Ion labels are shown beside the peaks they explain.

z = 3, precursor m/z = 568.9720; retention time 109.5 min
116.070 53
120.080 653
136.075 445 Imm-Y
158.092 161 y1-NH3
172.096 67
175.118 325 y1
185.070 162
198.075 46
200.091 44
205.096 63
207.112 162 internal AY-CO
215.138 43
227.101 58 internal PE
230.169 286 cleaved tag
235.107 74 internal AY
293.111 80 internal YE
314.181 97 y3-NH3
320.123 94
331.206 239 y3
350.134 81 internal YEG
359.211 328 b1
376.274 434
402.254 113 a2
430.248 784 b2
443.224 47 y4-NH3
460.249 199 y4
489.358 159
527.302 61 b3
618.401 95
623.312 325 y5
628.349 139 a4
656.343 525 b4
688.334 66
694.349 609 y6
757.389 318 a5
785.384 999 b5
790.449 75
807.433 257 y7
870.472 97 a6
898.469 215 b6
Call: (tmt)-EAPEELLAYEGVR 99%
Modified residues: a TMT 6/10/11-plex tag on the N-terminus | Formula: C73[13C]4H122N17[15N]O25 | Error: +0.5 ppm | Matched intensity: 77% | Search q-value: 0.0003 | Source protein: Transducin beta-like protein 3 (TBL3, Q12788) | Position in protein: 742-754 | Taxon: Homo sapiens | Stretches of unproven order: G11-V12

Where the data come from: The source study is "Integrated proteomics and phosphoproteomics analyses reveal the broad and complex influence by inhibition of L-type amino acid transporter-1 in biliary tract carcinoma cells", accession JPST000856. The specimen is from Homo sapiens. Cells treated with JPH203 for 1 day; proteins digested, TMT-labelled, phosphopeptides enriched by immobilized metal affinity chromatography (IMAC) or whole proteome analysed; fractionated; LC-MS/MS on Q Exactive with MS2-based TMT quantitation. The sample: strain: HuCCT1; material: biliary tract cancer cells; extract: whole proteome. The protease used was trypsin. MS instrument: Q Exactive.